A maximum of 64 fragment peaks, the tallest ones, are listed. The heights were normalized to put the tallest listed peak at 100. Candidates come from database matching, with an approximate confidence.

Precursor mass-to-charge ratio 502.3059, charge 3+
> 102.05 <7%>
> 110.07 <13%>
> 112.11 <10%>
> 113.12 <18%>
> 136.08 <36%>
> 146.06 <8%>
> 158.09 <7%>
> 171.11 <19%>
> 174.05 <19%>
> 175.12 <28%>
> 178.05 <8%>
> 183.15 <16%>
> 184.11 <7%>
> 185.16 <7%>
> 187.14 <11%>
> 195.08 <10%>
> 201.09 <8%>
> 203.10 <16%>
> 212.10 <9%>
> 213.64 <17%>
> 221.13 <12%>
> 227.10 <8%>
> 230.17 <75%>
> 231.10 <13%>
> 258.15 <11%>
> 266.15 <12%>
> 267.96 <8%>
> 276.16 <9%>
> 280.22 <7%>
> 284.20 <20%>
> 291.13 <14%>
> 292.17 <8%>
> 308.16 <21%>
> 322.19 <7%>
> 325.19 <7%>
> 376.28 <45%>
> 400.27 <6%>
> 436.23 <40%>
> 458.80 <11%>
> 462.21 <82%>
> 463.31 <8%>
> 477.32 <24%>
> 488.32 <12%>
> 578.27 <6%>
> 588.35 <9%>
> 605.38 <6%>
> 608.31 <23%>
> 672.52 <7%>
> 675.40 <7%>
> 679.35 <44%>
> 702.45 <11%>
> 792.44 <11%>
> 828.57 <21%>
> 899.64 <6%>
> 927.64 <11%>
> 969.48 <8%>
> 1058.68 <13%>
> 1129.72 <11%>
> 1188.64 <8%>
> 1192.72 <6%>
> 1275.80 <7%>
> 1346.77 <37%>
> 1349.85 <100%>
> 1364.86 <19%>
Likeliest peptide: (+229.16)-K(+229.16)LQVMANSR
Chance of being right: 65%
Competing matches: another sequence or form (35%)
Precursor neutral mass: 1503.896 Da
Explained peaks:
175.12 y1
578.27 y5
828.57 b3
927.64 b4
1058.68 b5
1129.72 b6
158.09 y1-NH3
672.52 a2
899.64 a4
230.17 whole tag

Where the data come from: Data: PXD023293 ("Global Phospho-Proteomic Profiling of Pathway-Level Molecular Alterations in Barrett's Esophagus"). The sample analysed here came from Homo sapiens. Protein cleavage by trypsin. Acquisition was done on Q Exactive HF-X. The peak lists were processed by MaxQuant, which moves fragments of known charge to their 1+ m/z.